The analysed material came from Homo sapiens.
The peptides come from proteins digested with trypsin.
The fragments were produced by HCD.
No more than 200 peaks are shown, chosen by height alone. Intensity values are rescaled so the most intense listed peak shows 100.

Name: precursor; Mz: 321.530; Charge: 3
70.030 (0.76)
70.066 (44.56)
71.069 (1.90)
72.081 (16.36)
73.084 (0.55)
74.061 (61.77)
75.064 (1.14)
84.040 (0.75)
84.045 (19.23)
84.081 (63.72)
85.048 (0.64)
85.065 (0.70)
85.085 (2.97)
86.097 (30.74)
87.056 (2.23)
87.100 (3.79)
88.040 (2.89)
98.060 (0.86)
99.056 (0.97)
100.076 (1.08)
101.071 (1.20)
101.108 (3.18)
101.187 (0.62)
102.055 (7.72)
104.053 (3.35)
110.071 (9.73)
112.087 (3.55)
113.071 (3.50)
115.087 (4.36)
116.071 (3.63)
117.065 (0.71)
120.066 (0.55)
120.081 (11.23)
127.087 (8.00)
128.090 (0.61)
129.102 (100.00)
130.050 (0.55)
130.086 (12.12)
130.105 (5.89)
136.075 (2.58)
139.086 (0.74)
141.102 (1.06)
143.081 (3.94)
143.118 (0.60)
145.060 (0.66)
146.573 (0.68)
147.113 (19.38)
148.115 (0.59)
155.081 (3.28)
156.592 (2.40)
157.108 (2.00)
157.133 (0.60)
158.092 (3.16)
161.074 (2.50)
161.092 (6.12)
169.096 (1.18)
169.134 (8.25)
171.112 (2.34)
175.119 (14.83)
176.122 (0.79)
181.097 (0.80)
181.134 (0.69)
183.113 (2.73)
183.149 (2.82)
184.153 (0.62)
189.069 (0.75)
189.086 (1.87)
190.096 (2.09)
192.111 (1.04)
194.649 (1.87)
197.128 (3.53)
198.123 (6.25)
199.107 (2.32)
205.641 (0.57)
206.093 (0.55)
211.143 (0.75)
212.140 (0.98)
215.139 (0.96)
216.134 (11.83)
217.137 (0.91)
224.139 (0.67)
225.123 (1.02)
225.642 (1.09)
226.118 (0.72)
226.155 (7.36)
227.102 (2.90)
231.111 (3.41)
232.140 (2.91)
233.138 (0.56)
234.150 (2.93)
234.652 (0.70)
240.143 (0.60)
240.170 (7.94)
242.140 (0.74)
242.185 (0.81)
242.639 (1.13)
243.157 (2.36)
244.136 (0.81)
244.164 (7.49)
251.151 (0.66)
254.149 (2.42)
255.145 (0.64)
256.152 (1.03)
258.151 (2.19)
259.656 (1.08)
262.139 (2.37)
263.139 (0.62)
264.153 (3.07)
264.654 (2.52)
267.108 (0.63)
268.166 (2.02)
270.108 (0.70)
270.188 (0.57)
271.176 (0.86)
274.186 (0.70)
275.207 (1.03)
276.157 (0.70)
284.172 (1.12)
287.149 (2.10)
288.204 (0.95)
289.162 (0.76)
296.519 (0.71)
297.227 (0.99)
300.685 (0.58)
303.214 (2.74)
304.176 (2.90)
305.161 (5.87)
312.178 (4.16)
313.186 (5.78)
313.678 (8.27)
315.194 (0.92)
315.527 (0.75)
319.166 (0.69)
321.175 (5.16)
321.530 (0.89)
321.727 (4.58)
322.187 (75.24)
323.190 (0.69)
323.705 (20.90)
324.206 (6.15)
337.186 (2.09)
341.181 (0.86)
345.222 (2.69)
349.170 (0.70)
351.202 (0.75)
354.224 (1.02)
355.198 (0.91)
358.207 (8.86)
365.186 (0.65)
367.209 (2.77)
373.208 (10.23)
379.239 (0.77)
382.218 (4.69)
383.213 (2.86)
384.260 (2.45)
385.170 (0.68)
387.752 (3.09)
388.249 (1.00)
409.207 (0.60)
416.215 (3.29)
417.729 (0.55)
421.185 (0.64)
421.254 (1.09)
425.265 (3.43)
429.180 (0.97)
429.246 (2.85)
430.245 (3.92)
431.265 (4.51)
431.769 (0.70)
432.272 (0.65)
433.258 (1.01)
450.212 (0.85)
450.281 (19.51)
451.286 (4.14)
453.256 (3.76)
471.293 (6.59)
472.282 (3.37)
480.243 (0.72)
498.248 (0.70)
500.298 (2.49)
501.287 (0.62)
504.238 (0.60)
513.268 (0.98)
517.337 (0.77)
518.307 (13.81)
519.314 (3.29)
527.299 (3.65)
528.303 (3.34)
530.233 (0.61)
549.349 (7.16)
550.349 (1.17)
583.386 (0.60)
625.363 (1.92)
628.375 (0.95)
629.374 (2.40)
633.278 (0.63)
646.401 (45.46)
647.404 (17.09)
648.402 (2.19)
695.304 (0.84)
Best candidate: TSKPVFRK
Confidence: 0.99
Runners-up: -
Mods: none; Chemical formula: C44H75N13O11; Share of listed intensity explained: 51%; Source protein: Transmembrane protein 126A (TMEM126A, Q9H061); Protein positions: 151-158; Neutral mass: 961.568 Da
Fragment assignments:
  70.066 immonium P
  71.069 immonium P iso1
  72.081 immonium V
  73.084 immonium V iso1
  74.061 y1++
  84.081 immonium K-NH3
  85.085 immonium K-NH3 iso1
  101.108 immonium K
  112.087 immonium R-NH3
  120.081 immonium F
  129.102 y1-H2O
  130.086 y1-NH3
  130.105 y1-H2O iso1
  147.113 y1
  148.115 y1 iso1
  161.092 a2
  189.086 b2
  199.107 b4-NH3++
  225.642 y3++
  303.214 y2
  313.186 int SKP
  315.194 y5-NH3++
  321.530 p+++
  323.705 y5++
  324.206 y5++ iso1
  379.239 y6-NH3++
  387.752 y6++
  431.265 y7++
  431.769 y7++ iso1
  432.272 y3-H2O
  433.258 y3-NH3
  450.281 y3
  451.286 y3 iso1
  500.298 int PVFR
  549.349 y4
  550.349 y4 iso1
  629.374 y5-NH3
  646.401 y5
  647.404 y5 iso1
  648.402 y5 iso2